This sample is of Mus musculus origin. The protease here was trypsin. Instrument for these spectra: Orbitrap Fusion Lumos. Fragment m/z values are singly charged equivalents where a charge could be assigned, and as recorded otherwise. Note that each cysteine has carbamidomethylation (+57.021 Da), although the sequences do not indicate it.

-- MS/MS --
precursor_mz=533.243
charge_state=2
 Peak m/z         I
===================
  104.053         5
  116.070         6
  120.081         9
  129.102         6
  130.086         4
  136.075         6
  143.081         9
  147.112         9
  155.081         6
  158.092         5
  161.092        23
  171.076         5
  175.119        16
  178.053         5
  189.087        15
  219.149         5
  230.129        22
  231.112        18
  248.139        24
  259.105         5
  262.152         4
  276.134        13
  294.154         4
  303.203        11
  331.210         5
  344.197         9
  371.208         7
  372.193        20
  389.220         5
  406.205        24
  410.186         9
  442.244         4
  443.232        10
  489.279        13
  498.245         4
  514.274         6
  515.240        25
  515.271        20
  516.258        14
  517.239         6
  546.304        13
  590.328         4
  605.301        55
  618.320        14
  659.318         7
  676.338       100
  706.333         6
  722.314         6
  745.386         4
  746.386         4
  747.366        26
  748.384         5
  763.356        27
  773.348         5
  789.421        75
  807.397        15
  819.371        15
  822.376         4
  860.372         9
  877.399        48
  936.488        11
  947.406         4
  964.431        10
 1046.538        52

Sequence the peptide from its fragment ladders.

A neutral mass of 1064.471 Da follows from the precursor at m/z 533.243 with charge 2+.

Here is the y series, read from the C-terminus and starting from water plus a proton (19.018):
y1 147.112: +128.094 = K
y? 303.203: +156.091 = perhaps R, or G + V (order unknown)
y? 489.279: +186.076 = W
y? 546.304: +57.025 = G
y? 706.333: +160.029 = C(+57.02)
y? 763.356: +57.023 = G
y? 877.399: +114.043 = N
y? 964.431: +87.032 = S
Subtract the last y ion from the whole peptide (MH+): 101.05 = T

From these steps alone: TSNGCGW(156.091 Da)K.

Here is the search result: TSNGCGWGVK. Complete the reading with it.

156.091 Da is GV, whose residues add up to 156.090.
Its calculated mass is 1064.471 Da, and the precursor gives 1064.471.

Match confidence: confident
Fragment ions:
- 129.102: y1-18
- 130.086: y1-17
- 147.112: y1
- 161.092: a2
- 171.076: b2-18
- 189.087: b2
- 259.105: internal SNG
- 303.203: y3
- 489.279: y4
- 546.304: y5
- 706.333: y6
- 763.356: y7
- 860.372: y8-17
- 877.399: y8
- 947.406: y9-17
- 964.431: y9